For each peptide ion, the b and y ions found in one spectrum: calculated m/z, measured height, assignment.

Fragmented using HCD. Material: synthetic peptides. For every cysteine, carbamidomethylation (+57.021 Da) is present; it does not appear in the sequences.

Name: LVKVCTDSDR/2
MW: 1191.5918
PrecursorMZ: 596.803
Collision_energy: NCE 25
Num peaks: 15
175.119 6 y1
213.160 8 b2
341.255 7 b3
377.178 8 y3
440.323 16 b4
490.727 100 y8++
492.205 2 y4
540.261 13 y9++
593.253 6 y5
600.354 3 b5
753.283 33 y6
816.428 4 b7
852.352 36 y7
980.447 20 y8
1018.487 3 b9

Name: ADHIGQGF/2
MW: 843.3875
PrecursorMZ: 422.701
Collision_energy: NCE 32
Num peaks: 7
166.086 98 y1
223.108 39 y2
324.130 100 b3
437.214 27 b4
494.236 16 b5
622.294 12 b6
679.316 10 b7

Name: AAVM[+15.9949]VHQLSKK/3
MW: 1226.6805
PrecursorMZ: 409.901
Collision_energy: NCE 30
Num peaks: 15
143.081 46 b2
147.113 67 y1
242.150 3 b3
275.208 8 y2
362.240 18 y3
370.724 24 y6++
420.259 24 y7++
475.324 16 y4
493.776 94 y8++
543.310 100 y9++
578.829 46 y10++
603.382 24 y5
625.313 5 b6
740.441 40 y6
839.510 30 y7

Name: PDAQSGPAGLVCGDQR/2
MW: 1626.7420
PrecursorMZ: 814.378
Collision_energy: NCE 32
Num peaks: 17
175.119 17 y1
213.087 46 b2
284.124 36 b3
303.178 100 y2
412.183 22 b4
475.226 13 y4
499.215 5 b5
635.257 33 y5
672.820 4 y13++
734.325 26 y6
847.409 7 y7
904.431 33 y8
975.468 7 y9
1072.520 57 y10
1129.542 50 y11
1216.574 66 y12
1344.632 6 y13

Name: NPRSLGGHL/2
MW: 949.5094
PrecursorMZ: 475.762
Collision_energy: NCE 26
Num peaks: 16
132.102 2 y1
212.103 1 b2
269.161 12 y2
326.182 4 y3
368.204 1 b3
370.214 2 y7++
383.204 5 y4
410.215 100 b8++
418.741 9 y8++
455.236 2 b4
568.320 8 b5
583.320 4 y6
625.342 9 b6
682.363 50 b7
739.421 3 y7
819.422 10 b8

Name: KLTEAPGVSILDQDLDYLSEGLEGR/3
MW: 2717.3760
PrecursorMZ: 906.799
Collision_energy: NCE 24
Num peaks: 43
175.119 4 y1
232.140 25 y2
242.186 2 b2
361.183 23 y3
442.248 4 b9++
472.277 12 b4
474.267 6 y4
498.790 4 b10++
512.259 4 y9++
531.289 40 y5
543.314 44 b5
555.332 4 b11++
612.845 2 b12++
660.331 33 y6
676.875 2 b13++
697.388 4 b7
734.388 19 b14++
747.363 100 y7
747.857 2 y13++
790.930 10 b15++
796.456 25 b8
848.444 19 b16++
860.447 54 y8
861.913 4 y15++
883.488 13 b9
929.975 21 b17++
986.517 12 b18++
996.572 27 b10
1023.511 27 y9
1030.033 6 b19++
1088.542 13 y20++
1109.656 15 b11
1123.065 4 b21++
1138.537 42 y10
1224.683 12 b12
1251.622 17 y11
1352.742 4 b13
1366.649 15 y12
1467.769 4 b14
1494.707 4 y13
1609.734 6 y14
1695.880 4 b16
1722.818 4 y15

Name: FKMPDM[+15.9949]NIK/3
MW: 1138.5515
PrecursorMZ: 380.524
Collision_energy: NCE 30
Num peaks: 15
147.113 67 y1
204.109 5 b3++
260.197 26 y2
276.171 40 b2
310.149 9 b5++
367.181 38 y6++
374.240 24 y3
407.211 43 b3
432.701 4 y7++
496.749 14 y8++
504.264 3 b4
521.275 26 y4
636.302 21 y5
733.355 100 y6
864.395 12 y7

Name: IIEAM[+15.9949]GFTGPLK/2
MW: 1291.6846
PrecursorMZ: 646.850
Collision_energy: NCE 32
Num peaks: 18
147.113 18 y1
227.175 76 b2
260.197 3 y2
356.218 19 b3
357.250 17 y3
414.271 39 y4
427.255 7 b4
433.726 6 y8++
469.244 6 y9++
515.319 41 y5
533.766 1 y10++
590.308 7 y11++
662.387 10 y6
719.409 59 y7
866.444 29 y8
937.481 53 y9
1066.524 100 y10
1179.608 8 y11

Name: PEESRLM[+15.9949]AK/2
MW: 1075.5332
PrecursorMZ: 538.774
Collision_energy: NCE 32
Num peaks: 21
147.113 59 y1
218.150 39 y2
227.103 96 b2
300.143 3 b5++
356.145 33 b3
356.685 8 b6++
361.205 6 y6++
365.185 9 y3
425.726 20 y7++
430.203 39 b7++
465.721 14 b8++
478.269 6 y4
490.247 23 y8++
599.278 20 b5
634.370 6 y5
712.362 14 b6
721.403 44 y6
850.445 94 y7
859.398 23 b7
930.435 15 b8
979.488 100 y8

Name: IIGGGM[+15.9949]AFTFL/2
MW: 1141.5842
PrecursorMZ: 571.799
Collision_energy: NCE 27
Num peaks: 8
132.102 70 y1
227.175 38 b2
279.170 100 y2
380.218 19 y3
616.312 19 b7
763.381 26 b8
864.428 55 b9
1011.497 16 b10

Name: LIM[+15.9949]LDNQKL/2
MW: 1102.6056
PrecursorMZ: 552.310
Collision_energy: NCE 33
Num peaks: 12
132.102 5 y1
227.175 60 b2
260.197 29 y2
374.211 50 b3
388.255 6 y3
439.226 12 y7++
495.768 6 y8++
502.298 25 y4
617.325 48 y5
730.409 65 y6
877.445 100 y7
990.529 15 y8

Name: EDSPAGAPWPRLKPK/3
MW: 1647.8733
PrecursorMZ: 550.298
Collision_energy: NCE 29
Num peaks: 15
147.113 11 y1
244.166 25 y2
245.077 16 b2
332.109 5 b3
462.793 2 y7++
511.319 58 y8++
546.837 19 y9++
575.348 100 y10++
610.867 72 y11++
639.317 4 b12++
659.393 84 y12++
702.909 26 y13++
738.498 9 y6
760.423 5 y14++
1021.631 14 y8

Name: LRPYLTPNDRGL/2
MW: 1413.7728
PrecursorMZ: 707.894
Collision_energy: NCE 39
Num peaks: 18
132.102 4 y1
189.123 6 y2
270.192 56 b2
345.224 58 y3
460.251 4 y4
530.309 6 b4
573.301 4 y10++
613.836 10 b10++
643.393 10 b5
651.352 60 y11++
671.347 38 y6
744.440 23 b6
772.395 25 y7
885.479 21 y8
955.536 6 b8
1048.542 15 y9
1070.563 25 b9
1145.595 100 y10